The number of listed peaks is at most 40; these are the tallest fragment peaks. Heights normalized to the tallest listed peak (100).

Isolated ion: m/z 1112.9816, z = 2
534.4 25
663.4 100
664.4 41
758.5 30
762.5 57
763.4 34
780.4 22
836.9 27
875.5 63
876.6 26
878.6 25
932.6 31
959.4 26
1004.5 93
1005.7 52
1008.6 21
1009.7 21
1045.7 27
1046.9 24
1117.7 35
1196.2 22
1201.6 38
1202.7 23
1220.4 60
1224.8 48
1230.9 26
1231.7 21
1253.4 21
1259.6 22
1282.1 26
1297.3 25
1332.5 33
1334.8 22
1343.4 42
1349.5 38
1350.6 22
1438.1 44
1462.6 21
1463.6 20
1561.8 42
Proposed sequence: C(cam)DMVDDEELLELVEMEVR at M+1
Confidence: uncertain
Measured neutral mass: 2223.949 Da (M+1 peak)
Ions assigned: 534.4 y4, 663.4 y5, 762.5 y6, 875.5 y7, 1004.5 y8, 1117.7 y9, 1230.9 y10, 1220.4 b10, 1349.5 b11, 1462.6 b12, 1561.8 b13, 664.4 y5 iso1, 763.4 y6 iso1, 876.6 y7 iso1, 1005.7 y8 iso1, 1231.7 y10 iso1, 1350.6 b11 iso1, 1463.6 b12 iso1

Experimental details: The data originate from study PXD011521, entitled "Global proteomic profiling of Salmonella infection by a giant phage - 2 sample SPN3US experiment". Digestion enzyme: trypsin. Instrument used: LTQ Orbitrap Velos. Expect fragment mass errors of up to 0.5 m/z.